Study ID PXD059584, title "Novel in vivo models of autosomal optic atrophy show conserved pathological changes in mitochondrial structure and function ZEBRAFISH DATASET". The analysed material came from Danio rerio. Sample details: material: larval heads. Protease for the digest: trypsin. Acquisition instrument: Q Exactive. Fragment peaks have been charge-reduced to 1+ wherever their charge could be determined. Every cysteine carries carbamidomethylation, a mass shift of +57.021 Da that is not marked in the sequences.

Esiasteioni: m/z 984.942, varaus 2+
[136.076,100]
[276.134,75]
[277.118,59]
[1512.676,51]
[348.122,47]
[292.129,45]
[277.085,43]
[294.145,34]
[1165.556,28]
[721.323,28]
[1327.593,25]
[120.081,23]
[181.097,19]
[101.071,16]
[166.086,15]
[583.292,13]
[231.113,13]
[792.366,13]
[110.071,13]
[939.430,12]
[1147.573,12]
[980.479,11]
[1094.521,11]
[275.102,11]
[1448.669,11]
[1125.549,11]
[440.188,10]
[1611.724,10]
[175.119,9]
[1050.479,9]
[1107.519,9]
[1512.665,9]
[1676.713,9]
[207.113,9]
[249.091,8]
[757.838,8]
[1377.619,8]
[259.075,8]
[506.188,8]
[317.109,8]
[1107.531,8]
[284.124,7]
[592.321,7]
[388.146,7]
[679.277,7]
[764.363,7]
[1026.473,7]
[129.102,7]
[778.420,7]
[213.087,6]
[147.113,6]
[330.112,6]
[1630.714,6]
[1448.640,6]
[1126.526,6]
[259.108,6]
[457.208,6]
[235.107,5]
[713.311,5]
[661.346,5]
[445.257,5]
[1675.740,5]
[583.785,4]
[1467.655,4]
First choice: M[Oxidation]EAPPHIFSVSDNAYQF (prob. 99%)
Modifications: oxidation on M1 | Calculated monoisotopic mass: 1967.8724 Da | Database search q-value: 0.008 | Measured neutral mass: 1967.869 Da | Specificity: one end was not made by the enzyme | Order taken from the database: M1-E2, P4-H6, S11-D12
Peak labels:
[136.076,100] [immonium Y]
[276.134,75] [y2-H2O]
[277.118,59] [y2-NH3]
[1512.676,51] [b14]
[348.122,47] [b3]
[292.129,45] [int(YQ)]
[277.085,43] [b2]
[294.145,34] [y2]
[1165.556,28] [?]
[721.323,28] [b13++]
[1327.593,25] [b12]
[120.081,23] [immonium F]
[181.097,19] [?]
[101.071,16] [immonium Q]
[166.086,15] [y1]
[583.292,13] [?]
[231.113,13] [?]
[792.366,13] [b7]
[110.071,13] [immonium H]
[939.430,12] [b8]
[1147.573,12] [?]
[980.479,11] [?]
[1094.521,11] [?]
[275.102,11] [?]
[1448.669,11] [b14-CH4SO]
[1125.549,11] [b10]
[440.188,10] [y3-NH3]
[1611.724,10] [?]
[175.119,9] [?]
[1050.479,9] [?]
[1107.519,9] [?]
[1512.665,9] [?]
[1676.713,9] [?]
[207.113,9] [int(FS-CO)]
[249.091,8] [a2]
[757.838,8] [?]
[1377.619,8] [?]
[259.075,8] [b2-H2O]
[506.188,8] [?]
[317.109,8] [int(SDN)]
[1107.531,8] [b10-H2O]
[284.124,7] [b3-CH4SO]
[592.321,7] [int(PPHIF)]
[388.146,7] [int(SDNA)]
[679.277,7] [b6]
[764.363,7] [?]
[1026.473,7] [b9]
[129.102,7] [?]
[778.420,7] [?]
[213.087,6] [b2-CH4SO]
[147.113,6] [?]
[330.112,6] [b3-H2O]
[1630.714,6] [?]
[1448.640,6] [?]
[1126.526,6] [?]
[259.108,6] [?]
[457.208,6] [y3]
[235.107,5] [int(FS)]
[713.311,5] [?]
[661.346,5] [?]
[445.257,5] [int(PPHI)]
[1675.740,5] [b15]
[583.785,4] [?]
[1467.655,4] [?]